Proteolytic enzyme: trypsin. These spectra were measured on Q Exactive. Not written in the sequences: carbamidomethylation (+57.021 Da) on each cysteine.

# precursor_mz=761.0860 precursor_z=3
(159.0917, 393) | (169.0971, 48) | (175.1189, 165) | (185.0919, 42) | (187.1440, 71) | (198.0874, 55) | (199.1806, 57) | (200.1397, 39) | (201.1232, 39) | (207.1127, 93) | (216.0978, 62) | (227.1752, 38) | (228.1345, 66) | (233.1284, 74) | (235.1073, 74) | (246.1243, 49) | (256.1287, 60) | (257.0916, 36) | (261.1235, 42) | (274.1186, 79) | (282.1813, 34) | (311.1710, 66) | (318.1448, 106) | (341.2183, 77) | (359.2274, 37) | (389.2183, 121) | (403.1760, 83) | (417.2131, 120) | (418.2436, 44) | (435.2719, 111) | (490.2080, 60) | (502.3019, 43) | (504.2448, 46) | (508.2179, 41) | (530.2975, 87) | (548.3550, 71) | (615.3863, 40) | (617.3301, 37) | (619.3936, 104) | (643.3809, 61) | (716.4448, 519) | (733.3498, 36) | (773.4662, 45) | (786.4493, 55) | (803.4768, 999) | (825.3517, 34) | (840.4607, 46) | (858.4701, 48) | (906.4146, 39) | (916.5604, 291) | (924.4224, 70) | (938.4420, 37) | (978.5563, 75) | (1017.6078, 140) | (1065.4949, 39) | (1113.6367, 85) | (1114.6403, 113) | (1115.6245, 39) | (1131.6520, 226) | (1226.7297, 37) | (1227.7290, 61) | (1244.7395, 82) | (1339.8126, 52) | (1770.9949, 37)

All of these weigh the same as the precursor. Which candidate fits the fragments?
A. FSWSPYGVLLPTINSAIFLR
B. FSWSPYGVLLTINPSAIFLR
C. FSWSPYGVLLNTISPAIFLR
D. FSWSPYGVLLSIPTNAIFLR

Answer: C, FSWSPYGVLLNTISPAIFLR. b and y ions that find a matching peak: 10 for A, 11 for B, 14 for C and 10 for D.

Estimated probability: 99%
Interpreted peaks:
mz,ion
159.0917,imm(W)
169.0971,internal PA
175.1189,y1
185.0919,internal SP
198.0874,internal NT-H2O
199.1806,internal LL-CO
200.1397,internal LN-CO
201.1232,internal IS
207.1127,a2
216.0978,internal NT
227.1752,internal LL
228.1345,internal LN
233.1284,internal PY-CO
235.1073,b2
246.1243,internal SW-CO
256.1287,internal SPA
261.1235,internal PY
274.1186,internal SW
282.1813,internal PAI
318.1448,internal PYG
341.2183,internal LLN
403.1760,b3-H2O
417.2131,internal PYGV
418.2436,y3-NH3
435.2719,y3
490.2080,b4-H2O
508.2179,b4
530.2975,internal PYGVL
548.3550,y4
619.3936,y5
643.3809,internal PYGVLL
716.4448,y6
786.4493,y7-NH3
803.4768,y7
825.3517,b7
906.4146,b8-H2O
916.5604,y8
924.4224,b8
1017.6078,y9
1113.6367,y10-H2O
1114.6403,y10-H2O isotope
1131.6520,y10
1226.7297,y11-H2O
1244.7395,y11
1339.8126,y12-H2O